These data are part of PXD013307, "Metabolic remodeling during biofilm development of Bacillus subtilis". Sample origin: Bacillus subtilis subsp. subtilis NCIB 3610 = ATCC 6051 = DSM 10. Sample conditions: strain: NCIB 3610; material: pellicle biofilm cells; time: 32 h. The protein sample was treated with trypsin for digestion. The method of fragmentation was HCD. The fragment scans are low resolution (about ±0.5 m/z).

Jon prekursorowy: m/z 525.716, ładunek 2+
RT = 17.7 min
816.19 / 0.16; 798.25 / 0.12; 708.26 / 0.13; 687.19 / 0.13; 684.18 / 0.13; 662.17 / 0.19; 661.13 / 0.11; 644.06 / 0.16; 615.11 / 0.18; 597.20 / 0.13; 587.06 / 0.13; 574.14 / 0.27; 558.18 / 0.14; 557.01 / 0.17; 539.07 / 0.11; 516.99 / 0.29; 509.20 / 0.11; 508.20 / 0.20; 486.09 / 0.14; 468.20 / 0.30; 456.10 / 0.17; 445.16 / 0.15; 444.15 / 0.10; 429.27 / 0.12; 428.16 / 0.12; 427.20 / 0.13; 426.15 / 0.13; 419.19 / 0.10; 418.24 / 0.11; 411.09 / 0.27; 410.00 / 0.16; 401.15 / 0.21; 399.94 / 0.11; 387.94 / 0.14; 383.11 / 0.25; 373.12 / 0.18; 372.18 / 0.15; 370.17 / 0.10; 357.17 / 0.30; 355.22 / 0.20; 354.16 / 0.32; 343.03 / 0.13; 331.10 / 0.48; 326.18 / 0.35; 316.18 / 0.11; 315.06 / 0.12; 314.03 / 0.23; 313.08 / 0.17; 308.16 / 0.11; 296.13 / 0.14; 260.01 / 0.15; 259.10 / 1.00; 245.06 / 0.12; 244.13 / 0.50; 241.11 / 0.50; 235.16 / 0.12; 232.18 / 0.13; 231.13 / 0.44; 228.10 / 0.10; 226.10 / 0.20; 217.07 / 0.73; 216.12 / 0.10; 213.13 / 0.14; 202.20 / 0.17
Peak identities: 235.16 y2 +ES, 259.10 b2 +EE, 372.18 b3 +I, 429.27 b4 +G, 486.09 b5 +G, 816.19 b8 +ESN, 241.11 b2-H2O, 354.16 b3-H2O, 411.09 b4-H2O, 468.20 b5-H2O, 597.20 b6-H2O, 684.18 b7-H2O, 798.25 b8-H2O, 231.13 a2, 401.15 a4, 516.99 precursor-H2O^2+
Suggested sequence: EEIGGESNES
P(correct): 0.99
Mods: none
Elemental formula: C40H63N11O22
Monoisotopic mass: 1049.4149 Da
Matched intensity: 34%
Measured neutral mass: 1049.417 Da